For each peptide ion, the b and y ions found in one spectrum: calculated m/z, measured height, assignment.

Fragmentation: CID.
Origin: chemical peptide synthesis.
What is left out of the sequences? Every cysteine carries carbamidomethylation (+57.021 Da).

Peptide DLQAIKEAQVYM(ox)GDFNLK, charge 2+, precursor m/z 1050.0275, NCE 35
357.177 (214) b3; 374.240 (71) y3; 428.214 (643) b4; 521.308 (500) y4; 541.298 (357) b5; 669.393 (143) b6; 693.357 (357) y6; 779.882 (500) y13++; 798.436 (428) b7; 836.424 (214) y14++;
840.392 (428) y7; 869.473 (357) b8; 871.943 (214) y15++; 935.972 (214) y16++; 976.975 (500) b17++; 992.514 (786) y17++; 997.531 (357) b9; 1003.455 (1000) y8; 1096.600 (500) b10; 1102.524 (500) y9;
1230.582 (357) y10; 1259.663 (214) b11; 1301.620 (643) y11; 1406.698 (143) b12; 1430.662 (857) y12; 1558.757 (786) y13; 1578.747 (428) b14; 1671.841 (143) y14; 1725.815 (71) b15; 1839.858 (71) b16

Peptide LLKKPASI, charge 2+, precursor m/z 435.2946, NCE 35
219.134 (60) y2; 227.175 (210) b2; 242.186 (20) b4++; 322.211 (170) y6++; 326.231 (10) b6++; 355.270 (20) b3; 369.747 (110) b7++; 378.753 (650) y7++; 387.224 (120) y4; 483.365 (30) b4;
515.319 (230) y5; 643.414 (1000) y6; 651.455 (60) b6; 738.487 (60) b7; 756.498 (100) y7

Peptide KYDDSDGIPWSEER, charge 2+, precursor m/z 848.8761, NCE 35
304.162 (40) y2; 407.193 (40) b3; 433.204 (10) y3; 520.236 (50) y4; 522.219 (90) b4; 706.315 (50) y5; 724.278 (240) b6; 781.300 (10) b7; 784.829 (20) y13++; 803.368 (1000) y6;
894.384 (440) b8; 916.452 (30) y7; 973.474 (360) y8; 1088.501 (40) y9; 1175.533 (200) y10; 1177.516 (30) b10; 1290.560 (90) y11; 1393.591 (50) b12; 1405.587 (80) y12; 1522.633 (10) b13;
1568.650 (70) y13

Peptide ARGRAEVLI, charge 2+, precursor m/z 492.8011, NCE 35
221.138 (65) b4++; 228.146 (65) b2; 245.186 (129) y2; 256.656 (32) b5++; 321.178 (807) b6++; 370.712 (387) b7++; 427.254 (1000) b8++; 441.268 (32) b4; 457.283 (32) y8++; 740.416 (65) b7;
757.457 (194) y7; 853.500 (226) b8

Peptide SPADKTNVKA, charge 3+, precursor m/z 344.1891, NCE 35
185.092 (123) b2; 266.658 (35) y5++; 317.218 (18) y3; 330.706 (53) y6++; 388.219 (105) y7++; 407.209 (35) b8++; 423.738 (1000) y8++; 431.261 (18) y4; 471.256 (123) b9++; 472.264 (421) y9++;
532.309 (18) y5

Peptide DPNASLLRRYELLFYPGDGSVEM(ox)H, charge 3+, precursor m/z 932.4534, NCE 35
658.341 (74) b11++; 675.277 (259) y6; 771.425 (37) b13++; 844.960 (222) b14++; 847.325 (74) y8; 867.468 (111) b8; 944.378 (148) y9; 1003.528 (778) b17++; 1061.042 (1000) b18++; 1107.441 (74) y10;
1133.069 (37) b20++; 1182.603 (148) b21++; 1247.124 (444) b22++; 1254.510 (37) y11; 1320.642 (370) b23++

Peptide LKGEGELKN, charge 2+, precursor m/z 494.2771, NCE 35
242.186 (110) b2; 261.156 (10) y2; 374.240 (40) y3; 428.250 (60) b4; 437.735 (170) y8++; 485.272 (1000) b5; 560.304 (30) y5; 614.314 (90) b6; 727.398 (100) b7; 746.368 (300) y7;
855.493 (30) b8

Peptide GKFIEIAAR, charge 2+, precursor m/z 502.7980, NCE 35
175.119 (80) y1; 186.124 (260) b2; 246.156 (50) y2; 288.163 (50) b5++; 317.193 (110) y3; 333.192 (200) b3; 410.240 (40) y7++; 415.742 (30) b8++; 430.277 (270) y4; 446.276 (240) b4;
474.287 (80) y8++; 559.320 (510) y5; 575.319 (100) b5; 672.404 (560) y6; 688.403 (60) b6; 759.440 (50) b7; 819.472 (1000) y7; 830.477 (50) b8

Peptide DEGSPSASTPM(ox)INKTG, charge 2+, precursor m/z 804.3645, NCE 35
245.077 (40) b2; 302.098 (50) b3; 305.182 (60) y3; 389.130 (190) b4; 419.225 (170) y4; 486.183 (20) b5; 532.309 (70) y5; 573.215 (70) b6; 610.303 (1000) y12++; 644.252 (180) b7;
653.819 (170) y13++; 679.344 (20) y6; 682.330 (400) y14++; 716.325 (30) b14++; 731.284 (110) b8; 746.851 (60) y15++; 766.849 (340) b15++; 776.397 (960) y7; 832.332 (270) b9; 877.445 (250) y8;
929.385 (10) b10; 964.477 (370) y9; 1035.514 (110) y10; 1076.420 (80) b11; 1122.546 (50) y11; 1189.504 (220) b12; 1219.599 (710) y12; 1303.547 (120) b13; 1306.631 (10) y13; 1363.652 (30) y14;
1431.642 (10) b14

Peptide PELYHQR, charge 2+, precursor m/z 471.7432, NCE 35
175.119 (110) y1; 227.103 (600) b2; 302.154 (20) y4++; 303.178 (260) y2; 340.187 (290) b3; 358.696 (160) y5++; 384.687 (10) b6++; 423.217 (220) y6++; 440.236 (520) y3; 503.250 (80) b4;
603.300 (690) y4; 640.309 (140) b5; 716.384 (1000) y5; 768.367 (60) b6; 845.426 (160) y6

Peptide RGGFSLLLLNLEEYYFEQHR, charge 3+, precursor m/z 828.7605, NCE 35
312.178 (130) y2; 358.677 (30) y5++; 366.214 (110) b7++; 418.220 (20) b4; 422.756 (160) b8++; 440.236 (360) y3; 479.298 (140) b9++; 505.252 (60) b5; 521.741 (290) y7++; 536.319 (130) b10++;
569.279 (500) y4; 586.262 (120) y8++; 592.861 (440) b11++; 618.336 (260) b6; 650.783 (150) y9++; 657.382 (110) b12++; 707.325 (170) y10++; 716.347 (990) y5; 721.904 (210) b13++; 731.420 (710) b7;
764.347 (270) y11++; 803.435 (160) b14++; 820.889 (130) y12++; 844.504 (1000) b8; 877.431 (100) y13++; 879.411 (920) y6; 884.967 (40) b15++; 933.973 (20) y14++; 957.588 (680) b9; 958.501 (510) b16++;
990.515 (40) y15++; 1023.023 (50) b17++; 1042.474 (730) y7; 1071.631 (570) b10; 1087.052 (80) b18++; 1107.565 (10) y17++; 1136.076 (20) y18++; 1155.581 (300) b19++; 1164.587 (100) y19++; 1171.517 (630) y8;
1184.715 (230) b11; 1300.559 (560) y9; 1313.758 (180) b12; 1413.643 (150) y10; 1442.800 (200) b13; 1527.686 (150) y11; 1605.864 (80) b14; 1640.770 (30) y12; 1768.927 (20) b15